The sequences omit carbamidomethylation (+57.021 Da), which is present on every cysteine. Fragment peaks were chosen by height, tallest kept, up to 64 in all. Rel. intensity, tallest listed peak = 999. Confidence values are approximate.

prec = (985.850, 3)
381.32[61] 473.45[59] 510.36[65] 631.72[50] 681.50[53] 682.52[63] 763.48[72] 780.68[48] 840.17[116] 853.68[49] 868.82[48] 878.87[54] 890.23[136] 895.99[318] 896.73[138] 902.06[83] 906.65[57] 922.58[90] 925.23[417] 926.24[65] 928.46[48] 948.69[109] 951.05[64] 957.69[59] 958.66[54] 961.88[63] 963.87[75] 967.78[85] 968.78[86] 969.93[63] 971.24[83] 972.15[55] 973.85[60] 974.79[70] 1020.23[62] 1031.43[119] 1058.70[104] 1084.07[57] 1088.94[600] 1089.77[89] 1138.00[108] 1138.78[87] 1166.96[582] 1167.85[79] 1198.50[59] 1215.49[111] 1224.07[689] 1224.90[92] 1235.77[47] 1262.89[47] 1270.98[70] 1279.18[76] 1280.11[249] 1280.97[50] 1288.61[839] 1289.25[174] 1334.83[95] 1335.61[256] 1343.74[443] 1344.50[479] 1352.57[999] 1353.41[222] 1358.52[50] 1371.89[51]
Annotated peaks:
473.45,y_4
1058.70,y_9
840.17,y_15++
896.73,y_16++ +I
925.23,y_17++ +G
1031.43,y_19++ +VI
1088.94,y_20++ +D
1138.00,y_21++ +V
1166.96,y_22++ +G
1224.07,y_23++ +N
1288.61,y_24++ +E
1352.57,y_25++ +Q
902.06,y_25+++
381.32,b_3 +[Delta:H(2)C(2)]-LLQ
510.36,b_4 +E
681.50,b_6 +NG
763.48,b_7-NH3
Shortlist:
* [Delta:H(2)C(2)]-LLQENGVDVIGISEVTGFPEIMDGRLK [75%]
* anything else [25%]

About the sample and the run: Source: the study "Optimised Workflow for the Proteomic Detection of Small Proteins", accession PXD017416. The sample was sourced from Bacillus subtilis subsp. subtilis str. 168. Conditions of this sample: strain: 168 trp+; material: cells (intracellular proteins); extract: Lys-C digest; method: LTQ Orbitrap Elite, CID. Spectra were acquired by CID fragmentation. MS2 resolution: low (0.5 m/z tolerance).